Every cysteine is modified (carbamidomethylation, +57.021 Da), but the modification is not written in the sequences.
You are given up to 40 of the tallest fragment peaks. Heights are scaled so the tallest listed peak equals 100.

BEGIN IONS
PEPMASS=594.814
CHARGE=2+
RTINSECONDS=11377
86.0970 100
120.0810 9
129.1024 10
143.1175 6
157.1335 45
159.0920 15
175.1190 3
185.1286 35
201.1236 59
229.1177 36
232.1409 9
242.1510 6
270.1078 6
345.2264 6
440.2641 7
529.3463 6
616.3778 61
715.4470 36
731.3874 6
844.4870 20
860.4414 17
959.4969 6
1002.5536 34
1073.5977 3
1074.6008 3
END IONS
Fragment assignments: imm(L/I) 86.0970, internal-LA-28 157.1335, y1 175.1190, internal-LA 185.1286, internal-SL 201.1236, internal-LD 229.1177, internal-LAG 242.1510, y3 345.2264, y5 529.3463, y6 616.3778, y8 844.4870, y10 1002.5536
Candidates:
1) ADASLDSLAGLR: 0.99
Elemental formula: C49H85N15O19
Calculated monoisotopic mass: 1187.6146 Da
Source protein: Acetyl-CoA C-acetyltransferase (H4C47_25710, A0A7W2L6B7)
Species: Pseudomonas putida
Neutral mass: 1187.613 Da
Order not shown by the fragments: A1-D2, A3-S4, L5-D6, L8-A9, G10-L11

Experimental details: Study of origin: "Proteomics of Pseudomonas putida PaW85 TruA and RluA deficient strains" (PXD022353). The specimen is from Pseudomonas putida KT2440. Sample details: strain: PaW85 (KT2440 isogenic); material: whole cells; genotype: truA deletion; medium: M9 glucose + casamino acids; time: mid-log phase. The protein sample was treated with trypsin for digestion. Instrument for these spectra: LTQ Orbitrap XL.